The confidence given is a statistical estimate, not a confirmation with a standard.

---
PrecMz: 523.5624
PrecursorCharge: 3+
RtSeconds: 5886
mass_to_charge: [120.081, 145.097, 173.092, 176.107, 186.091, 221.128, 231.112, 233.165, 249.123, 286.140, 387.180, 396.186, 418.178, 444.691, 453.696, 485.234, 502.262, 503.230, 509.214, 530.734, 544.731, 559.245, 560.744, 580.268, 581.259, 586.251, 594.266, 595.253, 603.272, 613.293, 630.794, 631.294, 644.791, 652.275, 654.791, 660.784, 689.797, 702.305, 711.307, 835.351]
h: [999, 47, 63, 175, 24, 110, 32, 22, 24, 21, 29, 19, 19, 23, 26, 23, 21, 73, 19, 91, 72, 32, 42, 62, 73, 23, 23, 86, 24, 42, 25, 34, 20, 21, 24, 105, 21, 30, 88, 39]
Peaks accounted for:
835.351	y7
249.123	b2
231.112	b2-H2O
221.128	a2
145.097	int(TA-CO)
173.092	int(TA)
286.140	int(DVA)
120.081	imm F
Possible identities:
  FTAEDVAPPLQEVD plus a calcium ion in place of two protons (+37.947 Da), site not determined: 0.40
  other: 0.60
Neutral mass: 1567.665 Da

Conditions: The sample was obtained from Marchantia polymorpha. Digestion was done with trypsin. How were the spectra acquired? On Orbitrap Exploris 480, using HCD.